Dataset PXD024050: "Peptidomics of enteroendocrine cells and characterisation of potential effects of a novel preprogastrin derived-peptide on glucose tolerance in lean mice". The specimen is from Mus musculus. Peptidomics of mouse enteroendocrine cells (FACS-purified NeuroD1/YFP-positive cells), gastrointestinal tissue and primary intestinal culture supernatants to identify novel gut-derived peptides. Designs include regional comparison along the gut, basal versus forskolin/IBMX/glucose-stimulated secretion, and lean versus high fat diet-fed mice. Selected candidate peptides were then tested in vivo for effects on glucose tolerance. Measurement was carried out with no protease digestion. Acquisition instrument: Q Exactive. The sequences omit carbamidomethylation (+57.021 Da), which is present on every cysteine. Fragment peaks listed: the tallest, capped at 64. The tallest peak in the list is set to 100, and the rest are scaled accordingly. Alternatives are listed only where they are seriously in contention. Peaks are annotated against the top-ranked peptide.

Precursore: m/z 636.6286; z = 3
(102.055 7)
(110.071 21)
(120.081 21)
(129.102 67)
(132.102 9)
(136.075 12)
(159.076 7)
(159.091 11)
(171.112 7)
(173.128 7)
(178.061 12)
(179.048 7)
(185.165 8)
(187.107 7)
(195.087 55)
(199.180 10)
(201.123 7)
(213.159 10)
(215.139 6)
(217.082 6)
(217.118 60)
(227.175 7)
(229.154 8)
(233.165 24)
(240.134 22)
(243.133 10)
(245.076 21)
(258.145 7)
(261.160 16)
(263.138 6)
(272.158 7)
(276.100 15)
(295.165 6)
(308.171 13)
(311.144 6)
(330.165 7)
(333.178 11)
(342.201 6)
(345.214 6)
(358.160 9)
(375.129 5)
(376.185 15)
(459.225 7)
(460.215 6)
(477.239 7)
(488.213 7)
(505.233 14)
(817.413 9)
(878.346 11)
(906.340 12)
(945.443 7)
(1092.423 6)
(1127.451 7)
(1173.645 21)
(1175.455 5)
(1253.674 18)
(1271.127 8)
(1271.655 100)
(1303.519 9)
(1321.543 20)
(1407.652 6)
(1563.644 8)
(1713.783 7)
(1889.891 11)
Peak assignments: [(102.055, "y1-H2O"), (110.071, "imm. H"), (159.091, "imm. W"), (195.087, "b2"), (217.118, "y2"), (308.171, "b3"), (345.214, "y3"), (358.160, "internal IED"), (906.340, "b8"), (1092.423, "b9"), (1175.455, "b10-H2O"), (1303.519, "b11-H2O"), (1321.543, "b11"), (1563.644, "b13"), (1713.783, "y14")]
Match: GHIEDCGHWTQIEKPT (highly likely)
Mods: only the fixed ones; Calculated mass: 1906.8632 Da; Share of listed intensity explained: 28%; Bonds covered: 7 of 15; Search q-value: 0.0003; Organism: Mus musculus; Measured neutral mass: 1906.864 Da; Order not shown by the fragments: G1-H2, E4-H8, T10-Q11, I12-E13, P15-T16